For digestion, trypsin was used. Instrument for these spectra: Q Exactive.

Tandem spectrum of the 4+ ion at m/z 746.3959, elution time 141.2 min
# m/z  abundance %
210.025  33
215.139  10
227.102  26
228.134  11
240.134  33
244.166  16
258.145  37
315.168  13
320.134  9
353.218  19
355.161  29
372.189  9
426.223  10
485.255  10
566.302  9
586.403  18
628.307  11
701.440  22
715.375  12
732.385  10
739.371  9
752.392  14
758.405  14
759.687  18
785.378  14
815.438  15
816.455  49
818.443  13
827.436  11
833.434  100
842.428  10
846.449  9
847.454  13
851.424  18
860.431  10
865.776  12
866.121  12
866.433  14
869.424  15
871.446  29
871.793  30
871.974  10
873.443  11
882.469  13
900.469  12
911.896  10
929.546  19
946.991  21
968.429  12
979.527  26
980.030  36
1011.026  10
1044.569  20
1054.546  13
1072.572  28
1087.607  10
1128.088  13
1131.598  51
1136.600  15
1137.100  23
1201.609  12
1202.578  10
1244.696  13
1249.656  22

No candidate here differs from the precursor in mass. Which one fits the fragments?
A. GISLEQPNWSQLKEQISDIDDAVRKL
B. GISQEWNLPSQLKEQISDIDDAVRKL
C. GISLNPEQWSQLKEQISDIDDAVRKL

C - GISLNPEQWSQLKEQISDIDDAVRKL.

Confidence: 99%
What each peak is: 227.102: int(PE); 228.134: int(LN); 240.134: b3-H2O; 258.145: b3; 315.168: int(SLN); 353.218: b4-H2O; 355.161: int(PEQ); 566.302: y10++; 586.403: y5; 701.440: y6; 715.375: y18+++; 732.385: b13-H2O++; 815.438: y14++; 816.455: y7; 833.434: y21+++; 871.446: y22+++; 871.974: y15++; 929.546: y8; 979.527: y17++; 980.030: y17++ M+1; 1044.569: y9; 1072.572: y18++; 1128.088: y19-NH3++; 1131.598: y10; 1136.600: y19++; 1137.100: y19++ M+1; 1244.696: y11; 1249.656: y21++